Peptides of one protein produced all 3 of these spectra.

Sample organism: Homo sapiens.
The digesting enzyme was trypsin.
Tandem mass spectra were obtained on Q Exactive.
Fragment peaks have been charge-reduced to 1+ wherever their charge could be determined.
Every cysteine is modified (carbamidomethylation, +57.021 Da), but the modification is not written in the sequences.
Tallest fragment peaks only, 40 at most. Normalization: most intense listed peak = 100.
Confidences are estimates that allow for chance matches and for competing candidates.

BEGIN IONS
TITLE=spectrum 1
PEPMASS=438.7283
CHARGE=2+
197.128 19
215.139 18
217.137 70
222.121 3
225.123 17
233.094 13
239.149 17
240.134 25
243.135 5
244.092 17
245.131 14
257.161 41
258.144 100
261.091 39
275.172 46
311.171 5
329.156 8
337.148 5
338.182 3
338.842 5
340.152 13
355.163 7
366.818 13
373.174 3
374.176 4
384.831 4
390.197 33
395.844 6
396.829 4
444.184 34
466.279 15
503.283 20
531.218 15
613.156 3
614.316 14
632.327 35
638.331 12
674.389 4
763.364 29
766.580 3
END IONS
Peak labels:
y2 +QK 275.172
y3 +D 390.197
y4 +I 503.283
y5 +E 632.327
y6 +M 763.364
b2 +LM 245.131
b3 +E 374.176
y2-H2O 257.161
y2-NH3 258.144
y3-NH3 373.174
y4-H2O 2+ 243.135
y5-H2O 614.316
a2 217.137
ME-CO internal 233.094
DQ internal 244.092
ME internal 261.091
Candidate: LMEIDQK (99%)

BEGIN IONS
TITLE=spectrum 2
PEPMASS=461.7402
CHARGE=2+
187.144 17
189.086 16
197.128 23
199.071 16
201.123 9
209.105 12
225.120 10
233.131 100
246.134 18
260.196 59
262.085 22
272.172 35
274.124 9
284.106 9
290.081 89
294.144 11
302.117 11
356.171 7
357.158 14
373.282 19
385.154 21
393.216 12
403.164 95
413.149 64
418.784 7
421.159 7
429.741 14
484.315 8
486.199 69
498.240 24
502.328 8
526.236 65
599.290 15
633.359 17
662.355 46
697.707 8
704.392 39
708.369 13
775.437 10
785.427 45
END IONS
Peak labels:
y2 +LK 260.196
y3 +I 373.282
y4 +E 502.328
y5 +C 662.355
y6 +L 775.437
b3 +M[Oxidation]LC 421.159
y4-H2O 484.315
b2-CH4SO 197.128
b3-CH4SO 357.158
b4-CH4SO 486.199
b5-CH4SO 599.290
a2 233.131
precursor-CH4SO 2+ 429.741
LCE-H2O internal 385.154
LCE internal 403.164
Candidate: M[Oxidation]LCEILK (99%)

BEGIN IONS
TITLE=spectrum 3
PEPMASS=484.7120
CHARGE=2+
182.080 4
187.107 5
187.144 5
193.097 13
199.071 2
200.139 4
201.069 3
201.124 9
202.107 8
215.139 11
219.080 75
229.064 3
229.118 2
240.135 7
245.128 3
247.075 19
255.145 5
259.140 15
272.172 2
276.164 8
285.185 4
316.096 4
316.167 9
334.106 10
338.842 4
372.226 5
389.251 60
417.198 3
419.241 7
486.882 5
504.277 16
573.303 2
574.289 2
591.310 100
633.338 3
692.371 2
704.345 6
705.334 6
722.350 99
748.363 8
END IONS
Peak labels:
y2 +TR 276.164
y3 +L 389.251
y4 +D 504.277
y5 +S 591.310
y6 +M 722.350
b2 +DM 247.075
y2-NH3 259.140
y3-NH3 372.226
y5-H2O 573.303
y5-NH3 574.289
y6-H2O 704.345
b2-H2O 229.064
a2 219.080
LT-CO internal 187.144
DL-CO internal 201.124
LT internal 215.139
DL internal 229.118
MSD-H2O internal 316.096
MSD internal 334.106
SDLT internal 417.198
Candidate: DMMSDLTR (99%)

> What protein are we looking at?
Engulfment and cell motility protein 1 (ELMO1, Q92556).

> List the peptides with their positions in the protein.
LMEIDQK (21-27), MLCEILK (423-429), DMMSDLTR (676-683).

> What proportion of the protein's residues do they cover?
22 of its 727 residues (3%).